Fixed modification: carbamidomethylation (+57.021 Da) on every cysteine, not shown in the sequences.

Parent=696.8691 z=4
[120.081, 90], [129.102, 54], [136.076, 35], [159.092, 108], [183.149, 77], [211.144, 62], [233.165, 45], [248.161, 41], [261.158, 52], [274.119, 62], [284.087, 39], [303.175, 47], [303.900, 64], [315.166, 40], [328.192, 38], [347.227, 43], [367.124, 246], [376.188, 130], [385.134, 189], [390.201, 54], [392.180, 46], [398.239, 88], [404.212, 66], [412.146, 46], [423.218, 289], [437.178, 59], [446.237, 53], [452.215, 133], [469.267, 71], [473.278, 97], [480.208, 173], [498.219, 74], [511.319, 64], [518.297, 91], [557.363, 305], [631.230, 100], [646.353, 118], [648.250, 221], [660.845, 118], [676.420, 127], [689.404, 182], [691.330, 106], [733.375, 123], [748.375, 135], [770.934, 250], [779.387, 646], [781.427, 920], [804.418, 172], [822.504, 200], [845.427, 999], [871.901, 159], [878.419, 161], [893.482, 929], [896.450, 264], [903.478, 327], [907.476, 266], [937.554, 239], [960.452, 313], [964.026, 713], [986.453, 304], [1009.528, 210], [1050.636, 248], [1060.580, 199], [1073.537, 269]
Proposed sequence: SSSSNANPIISWYLDVLDKHPIVTK
ID confidence: 0.90
Theoretical neutral mass: 2783.4494 Da; Precursor mass error: -0.8 ppm; Explained intensity: 29%; Bond coverage: 11 of 24; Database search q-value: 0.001; Protein: Uncharacterized protein (PPAR00522_LOCUS17208, A0A7S0VKF2); Measured neutral mass: 2783.447 Da; Order taken from the database: S1-N7, P8-I9, S11-W12, L14-V16, K19-H20, P21-I22, T24-K25
What each peak is:
y_16++: 964.026
y_5: 557.363
y_15++: 907.476
y_13++: 770.934
y_9: 1050.636
y_8: 937.554
b_7: 648.250
y_7: 822.504
y_18-NH3++: 1060.580
y_12++: 689.404
y_6-H2O: 676.420
imm. W: 159.092
b_7-NH3: 631.230
y_8++: 469.267
internal SWY: 437.178
y_1-H2O: 129.102
internal YLD: 392.180
y_3: 347.227
y_2: 248.161
imm. Y: 136.076

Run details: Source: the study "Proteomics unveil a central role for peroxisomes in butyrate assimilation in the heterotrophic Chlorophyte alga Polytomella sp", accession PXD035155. Sample species: Polytomella sp. SAG 198.80. Enzyme used for proteolysis: trypsin. The instrument in this experiment was Q Exactive HF.